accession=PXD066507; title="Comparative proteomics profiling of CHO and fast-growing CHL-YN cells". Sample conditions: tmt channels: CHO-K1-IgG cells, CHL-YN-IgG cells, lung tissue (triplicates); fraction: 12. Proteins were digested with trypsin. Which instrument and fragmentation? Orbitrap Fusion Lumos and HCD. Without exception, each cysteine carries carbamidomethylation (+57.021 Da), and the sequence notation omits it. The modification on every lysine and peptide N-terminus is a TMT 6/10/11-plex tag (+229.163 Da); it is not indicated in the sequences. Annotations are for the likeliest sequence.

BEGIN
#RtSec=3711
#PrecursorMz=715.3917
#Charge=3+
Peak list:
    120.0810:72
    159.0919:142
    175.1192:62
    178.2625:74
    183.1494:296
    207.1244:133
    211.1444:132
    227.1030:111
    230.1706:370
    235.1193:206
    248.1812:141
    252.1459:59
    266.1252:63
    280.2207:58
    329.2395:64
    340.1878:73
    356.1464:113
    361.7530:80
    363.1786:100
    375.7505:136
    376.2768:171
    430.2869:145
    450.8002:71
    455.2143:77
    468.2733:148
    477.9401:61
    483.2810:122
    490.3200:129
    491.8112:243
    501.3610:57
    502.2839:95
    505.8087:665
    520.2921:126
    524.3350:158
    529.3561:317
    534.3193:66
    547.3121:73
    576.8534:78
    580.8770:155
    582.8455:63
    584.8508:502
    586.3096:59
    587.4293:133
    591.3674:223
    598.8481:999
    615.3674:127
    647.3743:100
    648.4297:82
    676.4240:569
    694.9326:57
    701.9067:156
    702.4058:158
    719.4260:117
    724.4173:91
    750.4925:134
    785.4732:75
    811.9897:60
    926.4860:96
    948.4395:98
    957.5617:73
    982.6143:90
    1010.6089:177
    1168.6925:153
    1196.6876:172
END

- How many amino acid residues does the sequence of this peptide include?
  It has 13 residues.

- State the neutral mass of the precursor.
  Mass (neutral) 2143.153 Da, computed as (m/z − 1.00728) × 3.

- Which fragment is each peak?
    598.8481 b5²⁺
  505.8087 b4²⁺
  230.1706 whole tag
  1010.6089 b4
  1196.6876 b5
  1168.6925 a5
  159.0919 imm. W
  375.7505 b2²⁺
  750.4925 b2
  587.4293 b1
  363.1786 int. PHQ
  647.3743 b6²⁺
  982.6143 a4
  455.2143 int. PIED
  340.1878 int. PIE
  586.3096 y5

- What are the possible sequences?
  KYPYWPHQPIEDL
Reliability: 99%
Competing matches: none